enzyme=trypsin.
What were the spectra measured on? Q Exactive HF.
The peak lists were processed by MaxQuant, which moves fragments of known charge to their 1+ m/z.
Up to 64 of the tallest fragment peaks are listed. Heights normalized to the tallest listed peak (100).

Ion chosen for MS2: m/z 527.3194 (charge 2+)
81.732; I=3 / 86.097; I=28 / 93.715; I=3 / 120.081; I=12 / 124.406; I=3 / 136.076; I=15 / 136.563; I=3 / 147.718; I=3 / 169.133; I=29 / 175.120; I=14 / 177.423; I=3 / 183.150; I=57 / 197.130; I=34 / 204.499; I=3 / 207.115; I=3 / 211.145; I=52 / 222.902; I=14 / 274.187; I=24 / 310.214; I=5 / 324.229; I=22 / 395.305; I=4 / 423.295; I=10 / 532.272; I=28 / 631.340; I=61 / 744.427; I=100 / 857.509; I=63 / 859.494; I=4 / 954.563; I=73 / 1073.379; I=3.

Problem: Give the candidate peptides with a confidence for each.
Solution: VPLLVEEVR (prob. 0.99)

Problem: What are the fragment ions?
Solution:
- Imm-L/I, 86.10
- a2+, 169.13
- y1+, 175.12
- internal-PL-CO, 183.15
- b2+, 197.13
- internal-PL, 211.15
- y2+, 274.19
- b3+, 310.21
- internal-PLL, 324.23
- b4+, 423.30
- y4+, 532.27
- y5+, 631.34
- y6+, 744.43
- y7+, 857.51
- y8+, 954.56

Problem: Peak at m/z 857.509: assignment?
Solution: Identity of m/z 857.509: y7+ - the last 7 residues (LLVEEVR), charge 1+.